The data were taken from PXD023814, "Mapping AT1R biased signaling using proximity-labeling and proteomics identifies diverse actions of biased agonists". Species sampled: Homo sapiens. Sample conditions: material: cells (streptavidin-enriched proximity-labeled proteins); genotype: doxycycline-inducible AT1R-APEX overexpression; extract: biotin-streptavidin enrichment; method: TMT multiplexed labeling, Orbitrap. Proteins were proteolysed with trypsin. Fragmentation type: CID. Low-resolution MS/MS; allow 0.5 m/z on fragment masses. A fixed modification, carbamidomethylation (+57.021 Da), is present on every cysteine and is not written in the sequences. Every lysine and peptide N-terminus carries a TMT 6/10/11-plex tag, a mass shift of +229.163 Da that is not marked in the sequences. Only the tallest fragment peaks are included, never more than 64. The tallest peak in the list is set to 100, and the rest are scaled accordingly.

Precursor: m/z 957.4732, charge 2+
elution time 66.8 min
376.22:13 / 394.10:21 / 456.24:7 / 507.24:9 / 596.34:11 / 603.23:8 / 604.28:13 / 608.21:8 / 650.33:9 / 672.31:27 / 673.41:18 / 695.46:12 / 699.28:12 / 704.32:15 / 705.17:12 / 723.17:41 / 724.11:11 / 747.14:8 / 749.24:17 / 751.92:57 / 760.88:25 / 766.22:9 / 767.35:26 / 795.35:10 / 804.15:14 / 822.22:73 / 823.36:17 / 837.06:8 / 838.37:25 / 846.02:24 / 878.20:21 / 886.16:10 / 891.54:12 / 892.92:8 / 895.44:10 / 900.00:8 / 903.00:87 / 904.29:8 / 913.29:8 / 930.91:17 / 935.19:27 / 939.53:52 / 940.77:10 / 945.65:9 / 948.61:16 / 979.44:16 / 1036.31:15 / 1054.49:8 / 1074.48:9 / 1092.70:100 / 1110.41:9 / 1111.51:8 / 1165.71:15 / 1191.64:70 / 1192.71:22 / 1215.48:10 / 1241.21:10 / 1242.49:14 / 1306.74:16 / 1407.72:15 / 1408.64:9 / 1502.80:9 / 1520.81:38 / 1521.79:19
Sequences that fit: {"EYQVETIVDTLCTN": "very high, 99%"}
Modifications: only the fixed ones
Calculated monoisotopic mass: 1912.9291 Da
Error: +1.4 ppm
Backbone bonds with an ion: 9 of 13
Neutral mass: 1912.932 Da
Peptide ends: one end was not made by the enzyme
Stretches of unproven order: E1-Q3, C12-N14
Fragment annotation:
376.22:13 [unassigned] / 394.10:21 [y_3] / 456.24:7 [unassigned] / 507.24:9 [y_4] / 596.34:11 [unassigned] / 603.23:8 [unassigned] / 604.28:13 [unassigned] / 608.21:8 [y_5] / 650.33:9 [b_3] / 672.31:27 [unassigned] / 673.41:18 [unassigned] / 695.46:12 [unassigned] / 699.28:12 [unassigned] / 704.32:15 [unassigned] / 705.17:12 [unassigned] / 723.17:41 [y_6] / 724.11:11 [y_6 iso1] / 747.14:8 [unassigned] / 749.24:17 [b_4] / 751.92:57 [unassigned] / 760.88:25 [unassigned] / 766.22:9 [unassigned] / 767.35:26 [unassigned] / 795.35:10 [unassigned] / 804.15:14 [unassigned] / 822.22:73 [y_7] / 823.36:17 [y_7 iso1] / 837.06:8 [unassigned] / 838.37:25 [unassigned] / 846.02:24 [unassigned] / 878.20:21 [b_5] / 886.16:10 [unassigned] / 891.54:12 [unassigned] / 892.92:8 [unassigned] / 895.44:10 [unassigned] / 900.00:8 [unassigned] / 903.00:87 [unassigned] / 904.29:8 [unassigned] / 913.29:8 [unassigned] / 930.91:17 [unassigned] / 935.19:27 [y_8] / 939.53:52 [unassigned] / 940.77:10 [unassigned] / 945.65:9 [unassigned] / 948.61:16 [p-18(2+)] / 979.44:16 [b_6] / 1036.31:15 [y_9] / 1054.49:8 [unassigned] / 1074.48:9 [b_7-18] / 1092.70:100 [b_7] / 1110.41:9 [unassigned] / 1111.51:8 [unassigned] / 1165.71:15 [y_10] / 1191.64:70 [b_8] / 1192.71:22 [b_8 iso1] / 1215.48:10 [unassigned] / 1241.21:10 [unassigned] / 1242.49:14 [unassigned] / 1306.74:16 [b_9] / 1407.72:15 [b_10] / 1408.64:9 [b_10 iso1] / 1502.80:9 [b_11-18] / 1520.81:38 [b_11] / 1521.79:19 [b_11 iso1]